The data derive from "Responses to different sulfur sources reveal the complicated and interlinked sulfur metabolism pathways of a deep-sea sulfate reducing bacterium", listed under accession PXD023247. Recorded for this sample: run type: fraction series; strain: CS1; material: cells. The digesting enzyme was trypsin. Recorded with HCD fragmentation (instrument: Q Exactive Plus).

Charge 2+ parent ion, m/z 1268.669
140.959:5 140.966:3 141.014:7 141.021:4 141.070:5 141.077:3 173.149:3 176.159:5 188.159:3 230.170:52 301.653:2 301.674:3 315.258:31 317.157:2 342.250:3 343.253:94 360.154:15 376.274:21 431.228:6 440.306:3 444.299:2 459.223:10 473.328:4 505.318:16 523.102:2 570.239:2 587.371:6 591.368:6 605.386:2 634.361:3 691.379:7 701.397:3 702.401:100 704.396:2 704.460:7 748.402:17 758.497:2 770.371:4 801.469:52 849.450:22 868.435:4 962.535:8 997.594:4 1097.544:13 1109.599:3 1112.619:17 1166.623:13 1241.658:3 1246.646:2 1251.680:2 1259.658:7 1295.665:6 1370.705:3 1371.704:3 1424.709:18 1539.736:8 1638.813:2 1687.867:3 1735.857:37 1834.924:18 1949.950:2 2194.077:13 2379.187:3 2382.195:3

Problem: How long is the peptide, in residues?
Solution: Residues: 19.

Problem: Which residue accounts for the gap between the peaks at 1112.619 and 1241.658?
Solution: With a residue mass of 129.043, glutamate (E) matches the gap of 129.039.

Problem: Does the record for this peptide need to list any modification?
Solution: Reportable modification: yes; a TMT 6/10/11-plex tag on the N-terminus and a TMT 6/10/11-plex tag on K19.

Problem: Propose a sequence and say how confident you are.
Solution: [TMT6plex]-LPFDVPVDEEGFITGGEEK[TMT6plex]
Probability: 0.99

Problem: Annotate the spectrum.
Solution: 230.17 is whole tag | 315.26 is a1 | 343.25 is b1 | 360.15 is internal-PFD | 376.27 is y1 | 440.31 is b2 | 459.22 is internal-PFDV | 505.32 is y2 | 570.24 is internal-PVDEE | 587.37 is b3 | 634.36 is y3 | 691.38 is y4 | 702.40 is b4 | 748.40 is y5 | 770.37 is y12 2+ | 801.47 is b5 | 849.45 is y6 | 868.44 is y14 2+ | 962.54 is y7 | 997.59 is b7 | 1097.54 is y18 2+ | 1109.60 is y8 | 1112.62 is b8 | 1166.62 is y9 | 1241.66 is b9 | 1259.66 is precursor-H2O 2+ | 1295.67 is y10 | 1370.71 is b10 | 1371.70 is b10 M+1 | 1424.71 is y11 | 1539.74 is y12 | 1638.81 is y13 | 1687.87 is b13 | 1735.86 is y14 | 1834.92 is y15 | 1949.95 is y16 | 2194.08 is y18

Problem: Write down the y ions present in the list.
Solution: y1, y2, y3, y4, y5, y6, y7, y8, y9, y10, y11, y12, y13, y14, y15, y16 and y18.